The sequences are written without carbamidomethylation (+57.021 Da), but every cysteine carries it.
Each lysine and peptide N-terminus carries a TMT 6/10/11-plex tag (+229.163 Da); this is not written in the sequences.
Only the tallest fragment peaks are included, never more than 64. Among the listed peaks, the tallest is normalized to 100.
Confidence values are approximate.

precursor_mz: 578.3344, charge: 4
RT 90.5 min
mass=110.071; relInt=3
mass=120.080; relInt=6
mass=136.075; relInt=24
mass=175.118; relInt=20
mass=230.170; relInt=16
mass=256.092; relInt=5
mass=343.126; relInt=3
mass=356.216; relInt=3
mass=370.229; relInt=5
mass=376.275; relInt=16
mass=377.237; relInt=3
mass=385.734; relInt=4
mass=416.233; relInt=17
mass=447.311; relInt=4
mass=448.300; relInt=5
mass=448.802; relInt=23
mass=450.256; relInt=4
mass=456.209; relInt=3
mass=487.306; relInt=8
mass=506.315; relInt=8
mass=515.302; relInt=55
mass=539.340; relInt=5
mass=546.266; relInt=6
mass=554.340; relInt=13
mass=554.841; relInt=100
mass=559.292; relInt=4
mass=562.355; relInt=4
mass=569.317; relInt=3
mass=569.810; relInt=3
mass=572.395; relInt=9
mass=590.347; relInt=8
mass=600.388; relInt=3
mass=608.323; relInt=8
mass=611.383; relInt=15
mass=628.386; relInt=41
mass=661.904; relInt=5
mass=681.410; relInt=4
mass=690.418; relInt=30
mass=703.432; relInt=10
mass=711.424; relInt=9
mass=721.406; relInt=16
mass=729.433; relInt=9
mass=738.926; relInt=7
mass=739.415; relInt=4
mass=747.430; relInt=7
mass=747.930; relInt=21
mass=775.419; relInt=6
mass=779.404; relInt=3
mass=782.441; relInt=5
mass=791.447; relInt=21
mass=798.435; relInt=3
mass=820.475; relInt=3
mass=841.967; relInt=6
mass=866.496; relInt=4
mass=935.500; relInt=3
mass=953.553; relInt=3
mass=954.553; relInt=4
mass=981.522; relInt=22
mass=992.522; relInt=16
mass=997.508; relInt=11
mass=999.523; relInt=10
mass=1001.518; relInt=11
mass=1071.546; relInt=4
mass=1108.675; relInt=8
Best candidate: DAVITSN[+0.9840]GTLPDKYK
Estimated confidence: very high, 98%
Competing matches: -
Modified residues: deamidation on N7; Calculated mass: 2309.3087 Da; Precursor mass error: -0.1 ppm; Explained intensity: 65%; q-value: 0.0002; Protein: Saccharopine dehydrogenase (NAD(+), L-glutamate-forming) (AASS, A0ABI7W0N0); Taxon: Felis catus; Precursor neutral mass: 2309.308 Da; Residues the ladder does not order: D1-A2
Fragment matches: 376.275 y1; 539.340 y2; 448.802 y3++; 506.315 y4++; 1108.675 y5; 554.841 y5++; 370.229 y5+++; 611.383 y6++; 661.904 y7++; 690.418 y8++; 747.930 y9++; 791.447 y10++; 841.967 y11++; 416.233 b2; 515.302 b3; 628.386 b4; 729.433 b5; 681.410 y8-H2O++; 738.926 y9-H2O++; 739.415 y9-NH3++; 782.441 y10-H2O++; 711.424 b5-H2O; 1071.546 b9-H2O; 487.306 a3; 600.388 a4; 136.075 immonium Y; 230.170 intact tag

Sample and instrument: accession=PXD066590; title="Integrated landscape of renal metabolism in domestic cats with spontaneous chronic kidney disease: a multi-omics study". The material is from Felis catus. Experimental condition: material: kidney cortex. Proteolysis was carried out with trypsin. Instrument | Orbitrap Fusion Lumos.